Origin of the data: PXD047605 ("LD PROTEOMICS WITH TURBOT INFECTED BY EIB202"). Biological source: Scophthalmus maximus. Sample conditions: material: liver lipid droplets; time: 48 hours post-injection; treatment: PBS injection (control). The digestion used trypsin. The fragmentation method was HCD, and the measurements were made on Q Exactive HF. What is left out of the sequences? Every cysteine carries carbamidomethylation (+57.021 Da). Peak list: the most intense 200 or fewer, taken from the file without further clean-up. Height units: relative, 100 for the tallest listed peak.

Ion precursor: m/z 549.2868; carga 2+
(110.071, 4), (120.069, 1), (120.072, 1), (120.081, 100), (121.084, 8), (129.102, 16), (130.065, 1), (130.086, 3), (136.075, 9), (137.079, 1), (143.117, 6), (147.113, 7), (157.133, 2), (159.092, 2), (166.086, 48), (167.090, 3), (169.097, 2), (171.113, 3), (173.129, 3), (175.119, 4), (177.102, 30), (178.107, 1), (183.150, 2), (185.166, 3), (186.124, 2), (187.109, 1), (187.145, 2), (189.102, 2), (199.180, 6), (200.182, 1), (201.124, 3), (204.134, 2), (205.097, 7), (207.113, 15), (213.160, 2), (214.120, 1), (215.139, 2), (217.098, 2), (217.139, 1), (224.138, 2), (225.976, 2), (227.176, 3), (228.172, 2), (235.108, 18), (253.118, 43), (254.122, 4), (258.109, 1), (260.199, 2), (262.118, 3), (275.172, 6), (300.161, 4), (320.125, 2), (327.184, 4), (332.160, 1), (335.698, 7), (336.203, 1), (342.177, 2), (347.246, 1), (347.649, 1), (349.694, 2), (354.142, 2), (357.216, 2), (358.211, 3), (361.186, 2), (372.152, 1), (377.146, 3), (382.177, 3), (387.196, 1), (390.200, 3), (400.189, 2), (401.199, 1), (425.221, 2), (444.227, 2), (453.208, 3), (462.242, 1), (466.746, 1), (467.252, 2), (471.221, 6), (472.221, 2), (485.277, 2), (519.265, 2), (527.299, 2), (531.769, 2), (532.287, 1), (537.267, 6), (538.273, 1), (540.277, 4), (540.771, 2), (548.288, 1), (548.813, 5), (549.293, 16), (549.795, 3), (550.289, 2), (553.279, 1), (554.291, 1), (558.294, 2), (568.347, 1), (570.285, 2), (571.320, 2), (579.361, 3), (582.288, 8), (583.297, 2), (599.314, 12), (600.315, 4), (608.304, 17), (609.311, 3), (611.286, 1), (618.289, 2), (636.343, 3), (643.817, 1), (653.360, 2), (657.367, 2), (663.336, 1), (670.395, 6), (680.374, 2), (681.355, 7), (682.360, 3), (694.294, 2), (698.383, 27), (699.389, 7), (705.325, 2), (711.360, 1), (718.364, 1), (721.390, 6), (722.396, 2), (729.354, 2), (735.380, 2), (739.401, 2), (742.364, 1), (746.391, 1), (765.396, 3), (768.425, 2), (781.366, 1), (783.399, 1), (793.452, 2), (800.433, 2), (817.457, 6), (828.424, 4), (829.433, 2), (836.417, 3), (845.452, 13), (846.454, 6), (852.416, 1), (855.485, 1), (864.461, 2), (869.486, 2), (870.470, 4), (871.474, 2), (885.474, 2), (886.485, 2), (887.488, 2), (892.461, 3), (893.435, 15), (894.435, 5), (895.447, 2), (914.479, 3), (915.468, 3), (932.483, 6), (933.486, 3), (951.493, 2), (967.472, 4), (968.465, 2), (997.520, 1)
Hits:
* KVEQNVFSF (99%)
Modified residues: none | Theoretical neutral mass: 1096.5553 Da | Mass error: +3.4 ppm | Share of listed intensity explained: 50% | Residues whose order the peaks leave open: K1-V2
Interpreted peaks: 120.081 immonium F, 166.086 y_1, 253.118 y_2, 698.383 b_6, 235.108 y_2-H2O, 845.452 b_7, 599.314 b_5, 582.288 b_5-NH3, 121.084 immonium F isotope, 699.389 b_6 isotope, 681.355 b_6-NH3, 846.454 b_7 isotope, 471.221 internal VEQN, 817.457 a_7, 932.483 b_8, 600.315 b_5 isotope, 254.122 y_2 isotope, 540.277 precursor-H2O^2+, 828.424 b_7-NH3, 300.161 b_5^2+, 914.479 b_8-H2O, 382.177 y_3-H2O, 167.090 y_1 isotope, 933.486 b_8 isotope, 682.360 b_6-NH3 isotope, 485.277 b_4, 571.320 a_5, 680.374 b_6-H2O, 349.694 b_6^2+, 540.771 precursor-NH3^2+, 186.124 internal NV-CO, 361.186 internal NVF, 829.433 b_7-NH3 isotope, 472.221 internal VEQN isotope, 357.216 b_3, 400.189 y_3, 228.172 b_2, 342.177 internal QNV, 583.297 b_5-NH3 isotope, 354.142 internal EQN-H2O, 372.152 internal EQN, 466.746 b_8^2+, 214.120 internal NV, 258.109 internal EQ